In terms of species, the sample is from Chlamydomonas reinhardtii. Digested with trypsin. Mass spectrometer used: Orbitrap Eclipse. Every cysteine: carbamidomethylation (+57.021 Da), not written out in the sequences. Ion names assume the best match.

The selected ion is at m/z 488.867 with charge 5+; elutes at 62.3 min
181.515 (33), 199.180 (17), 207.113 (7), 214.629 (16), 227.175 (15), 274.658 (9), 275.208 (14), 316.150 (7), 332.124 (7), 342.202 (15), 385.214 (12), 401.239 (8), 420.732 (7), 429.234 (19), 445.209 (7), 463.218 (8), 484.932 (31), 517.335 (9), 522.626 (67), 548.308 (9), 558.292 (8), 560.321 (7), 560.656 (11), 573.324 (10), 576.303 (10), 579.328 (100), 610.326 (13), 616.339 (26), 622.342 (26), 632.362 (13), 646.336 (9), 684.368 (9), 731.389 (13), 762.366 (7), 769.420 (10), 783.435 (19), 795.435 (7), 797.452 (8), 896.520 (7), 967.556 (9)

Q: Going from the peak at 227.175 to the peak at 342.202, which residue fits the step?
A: The spacing of 115.027 matches aspartate (D), whose residue mass is 115.027.

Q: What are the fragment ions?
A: y2 +KK 275.208 | y4 +LE 517.335 | y5 +D 632.362 | y6 +H 769.420 | y6++ 385.214 | y7++ +A 420.732 | y12+++ 484.932 | y13++ +L 783.435 | y13+++ 522.626 | y14+++ +L 560.321 | y15+++ +G 579.328 | y16+++ +E 622.342 | b2 +LL 227.175 | b3 +D 342.202 | b4 +S 429.234 | b5 +F 576.303 | b7 +EG 762.366 | b5-H2O 558.292 | a2 199.180 | a4 401.239 | a5 548.308 | int. LDS 316.150 | int. LDSF 463.218 | y14+++ 13C 560.656

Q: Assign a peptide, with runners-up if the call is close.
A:
* LLDSFEGLLDREVIAHDLEKK - almost certain, 99%

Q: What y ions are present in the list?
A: y2, y4, y5, y6, y7, y12, y13, y14, y15 and y16.

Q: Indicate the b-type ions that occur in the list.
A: b2, b3, b4, b5 and b7.

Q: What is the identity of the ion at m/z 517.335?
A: Peak at m/z 517.335, assigned y4: the last 4 residues (LEKK), charge 1+.